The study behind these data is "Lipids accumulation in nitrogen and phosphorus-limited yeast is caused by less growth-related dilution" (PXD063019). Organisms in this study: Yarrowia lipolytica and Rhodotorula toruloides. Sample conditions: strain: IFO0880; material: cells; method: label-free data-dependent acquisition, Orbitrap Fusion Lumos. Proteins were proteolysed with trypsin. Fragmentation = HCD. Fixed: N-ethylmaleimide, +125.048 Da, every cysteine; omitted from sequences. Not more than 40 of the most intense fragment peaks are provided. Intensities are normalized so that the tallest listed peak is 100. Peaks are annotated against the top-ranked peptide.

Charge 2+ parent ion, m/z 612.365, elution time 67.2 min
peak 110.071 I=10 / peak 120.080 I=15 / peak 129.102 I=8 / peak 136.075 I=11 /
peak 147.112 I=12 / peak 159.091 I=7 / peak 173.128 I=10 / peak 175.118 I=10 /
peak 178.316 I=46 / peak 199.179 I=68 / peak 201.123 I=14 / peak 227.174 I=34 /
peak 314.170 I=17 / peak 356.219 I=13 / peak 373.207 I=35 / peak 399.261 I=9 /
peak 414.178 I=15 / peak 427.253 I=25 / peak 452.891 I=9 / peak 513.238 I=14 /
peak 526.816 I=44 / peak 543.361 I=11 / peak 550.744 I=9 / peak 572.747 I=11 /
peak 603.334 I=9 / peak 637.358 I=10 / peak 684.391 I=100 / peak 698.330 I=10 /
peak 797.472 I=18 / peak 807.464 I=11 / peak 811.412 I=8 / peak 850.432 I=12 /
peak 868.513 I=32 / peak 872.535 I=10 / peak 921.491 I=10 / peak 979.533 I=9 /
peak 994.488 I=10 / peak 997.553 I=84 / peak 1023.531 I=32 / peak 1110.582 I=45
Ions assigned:
  684.391 y6
  997.553 y9
  199.179 a2
  373.207 y3
  227.174 b2
  868.513 y8
  427.253 b4
  797.472 y7
  314.170 internal LEA
  356.219 b3
  147.112 y1
  399.261 a4
  979.533 y9-H2O
  129.102 y1-H2O
Ranked matches:
#1 ILEALPTLPEK [secure]
Elemental formula: C57H98N12O17 | Calculated monoisotopic mass: 1222.7173 Da | Matched intensity: 54% | Measured neutral mass: 1222.715 Da | Order not shown by the fragments: P6-L8, P9-E10